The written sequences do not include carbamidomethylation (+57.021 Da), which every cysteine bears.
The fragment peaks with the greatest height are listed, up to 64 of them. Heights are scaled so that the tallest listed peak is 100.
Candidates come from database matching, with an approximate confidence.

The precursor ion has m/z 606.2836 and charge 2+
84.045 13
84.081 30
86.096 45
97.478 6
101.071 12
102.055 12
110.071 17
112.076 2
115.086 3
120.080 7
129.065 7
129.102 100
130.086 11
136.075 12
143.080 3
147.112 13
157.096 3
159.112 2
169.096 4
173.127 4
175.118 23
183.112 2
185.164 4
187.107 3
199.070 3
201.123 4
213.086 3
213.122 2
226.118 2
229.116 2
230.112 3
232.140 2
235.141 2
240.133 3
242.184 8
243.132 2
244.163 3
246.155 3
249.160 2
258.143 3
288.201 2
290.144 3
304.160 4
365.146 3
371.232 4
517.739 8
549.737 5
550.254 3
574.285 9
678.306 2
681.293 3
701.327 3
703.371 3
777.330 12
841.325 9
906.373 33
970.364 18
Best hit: LKECMDM[Oxidation]LR, probability 95%
Modifications: oxidation on M7; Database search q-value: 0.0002; Taxon: Mus musculus; Residues the ladder does not order: none
Fragment annotation: imm E-H2O (84.045); imm K-NH3 (84.081); imm L/I (86.096); imm E (102.055); y1+ (175.118); b2+ (242.184); y2+ (288.201); b3+ (371.232); y8-CH4SO++ (517.739); y8++ (549.737); y4+ (550.254); y5+ (681.293); b6+ (777.330); y6+ (841.325); y7-CH4SO+ (906.373); y7+ (970.364)

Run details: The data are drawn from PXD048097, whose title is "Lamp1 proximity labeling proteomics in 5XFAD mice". The sample was obtained from Mus musculus. Conditions of this sample: treatment: proximity labeling with Lamp1 bait. Protease used: trypsin. How were the spectra acquired? On Q Exactive, using HCD.